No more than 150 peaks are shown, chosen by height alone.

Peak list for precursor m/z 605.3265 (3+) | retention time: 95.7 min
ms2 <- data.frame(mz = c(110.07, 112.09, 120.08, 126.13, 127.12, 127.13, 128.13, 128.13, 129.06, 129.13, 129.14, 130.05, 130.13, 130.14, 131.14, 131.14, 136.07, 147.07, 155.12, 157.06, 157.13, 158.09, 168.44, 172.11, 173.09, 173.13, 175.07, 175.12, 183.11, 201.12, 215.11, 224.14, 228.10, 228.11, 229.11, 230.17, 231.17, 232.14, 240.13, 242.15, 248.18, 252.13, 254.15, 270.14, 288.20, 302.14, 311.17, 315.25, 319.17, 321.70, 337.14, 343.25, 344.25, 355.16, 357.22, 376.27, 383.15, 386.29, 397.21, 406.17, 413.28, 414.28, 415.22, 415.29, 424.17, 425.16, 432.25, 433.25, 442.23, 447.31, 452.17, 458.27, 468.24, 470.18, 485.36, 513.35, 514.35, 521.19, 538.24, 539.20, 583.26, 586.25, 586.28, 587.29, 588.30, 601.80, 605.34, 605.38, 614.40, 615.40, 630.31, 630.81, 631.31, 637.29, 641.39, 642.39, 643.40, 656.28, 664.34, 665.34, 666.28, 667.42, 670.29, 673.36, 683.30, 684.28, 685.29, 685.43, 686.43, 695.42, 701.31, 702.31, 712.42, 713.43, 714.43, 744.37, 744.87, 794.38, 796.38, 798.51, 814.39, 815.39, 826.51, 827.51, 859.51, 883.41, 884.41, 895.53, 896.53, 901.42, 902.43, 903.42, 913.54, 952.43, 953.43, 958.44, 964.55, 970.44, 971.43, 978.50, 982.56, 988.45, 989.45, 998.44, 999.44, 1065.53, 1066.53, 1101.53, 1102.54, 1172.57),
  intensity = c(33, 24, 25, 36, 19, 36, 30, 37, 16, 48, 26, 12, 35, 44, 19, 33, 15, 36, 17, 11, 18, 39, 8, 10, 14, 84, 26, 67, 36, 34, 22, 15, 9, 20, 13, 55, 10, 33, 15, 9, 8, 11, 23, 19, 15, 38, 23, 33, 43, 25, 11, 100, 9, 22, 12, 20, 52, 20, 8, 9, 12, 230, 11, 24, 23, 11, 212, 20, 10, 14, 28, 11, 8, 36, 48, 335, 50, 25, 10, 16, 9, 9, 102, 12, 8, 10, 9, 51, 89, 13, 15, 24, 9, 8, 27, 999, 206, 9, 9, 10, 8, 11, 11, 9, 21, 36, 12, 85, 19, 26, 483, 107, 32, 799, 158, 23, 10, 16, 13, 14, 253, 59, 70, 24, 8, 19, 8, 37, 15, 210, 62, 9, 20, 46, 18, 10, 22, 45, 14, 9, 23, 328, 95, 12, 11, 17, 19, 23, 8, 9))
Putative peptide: [TMT6plex]-LAVEALSSLDGD[Dehydrated]LSGR
Confidence in the match: moderate
Other contenders: [TMT6plex]-LAVEALSSLD[Dehydrated]GDLSGR - very weak
The site of the modification is ambiguous.
Organism: Mus musculus
Neutral mass: 1812.958 Da
Fragment assignments for the leading candidate:
| m/z | ion |
|---|---|
| 112.09 | imm R-NH3 |
| 126.13 | tag reporter |
| 127.12 | tag reporter |
| 127.13 | tag reporter |
| 128.13 | tag reporter |
| 128.13 | tag reporter |
| 129.13 | tag reporter |
| 129.14 | tag reporter |
| 130.13 | tag reporter |
| 130.14 | tag reporter |
| 131.14 | tag reporter |
| 131.14 | tag reporter |
| 147.07 | SS-CO internal |
| 157.06 | SS-H2O internal |
| 158.09 | y1-NH3 |
| 173.13 | LS-CO internal |
| 175.07 | SS internal |
| 175.12 | y1 |
| 183.11 | LS-H2O internal |
| 201.12 | LS internal |
| 215.11 | y2-NH3 |
| 229.11 | VE internal |
| 230.17 | cleaved tag |
| 231.17 | cleaved tag iso1 |
| 232.14 | y2 |
| 302.14 | y3-NH3 |
| 315.25 | a1 |
| 319.17 | y3 |
| 343.25 | b1 |
| 344.25 | b1 iso1 |
| 355.16 | GD[Dehydrated]LS internal |
| 383.15 | LDGD[Dehydrated] internal |
| 386.29 | a2 |
| 414.28 | b2 |
| 415.22 | y4-NH3 |
| 415.29 | b2 iso1 |
| 432.25 | y4 |
| 433.25 | y4 iso1 |
| 485.36 | a3 |
| 513.35 | b3 |
| 514.35 | b3 iso1 |
| 586.28 | y6 |
| 587.29 | y6 iso1 |
| 614.40 | a4 |
| 615.40 | a4 iso1 |
| 642.39 | b4 |
| 643.40 | b4 iso1 |
| 683.30 | y7-H2O |
| 684.28 | y7-NH3 |
| 685.29 | y7-NH3 iso1 |
| 685.43 | a5 |
| 686.43 | a5 iso1 |
| 695.42 | b5-H2O |
| 701.31 | y7 |
| 702.31 | y7 iso1 |
| 713.43 | b5 |
| 714.43 | b5 iso1 |
| 796.38 | y8-H2O |
| 798.51 | a6 |
| 814.39 | y8 |
| 815.39 | y8 iso1 |
| 826.51 | b6 |
| 827.51 | b6 iso1 |
| 883.41 | y9-H2O |
| 895.53 | b7-H2O |
| 896.53 | b7-H2O iso1 |
| 901.42 | y9 |
| 902.43 | y9 iso1 |
| 903.42 | y9 iso2 |
| 913.54 | b7 |
| 970.44 | y10-H2O |
| 971.43 | y10-H2O iso1 |
| 982.56 | b8-H2O |
| 988.45 | y10 |
| 989.45 | y10 iso1 |
| 1101.53 | y11 |
| 1102.54 | y11 iso1 |
| 1172.57 | y12 |

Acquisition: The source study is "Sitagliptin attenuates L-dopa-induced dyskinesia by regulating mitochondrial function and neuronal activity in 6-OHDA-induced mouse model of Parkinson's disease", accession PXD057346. This one is from Mus musculus. Conditions of this sample: run type: fraction series; material: striatum; mixed conditions: vehicle + L-dopa and sitagliptin + L-dopa; fraction: fraction 01. Cleavage enzyme: trypsin. Fragmentation by HCD; spectra measured on Orbitrap Exploris 240.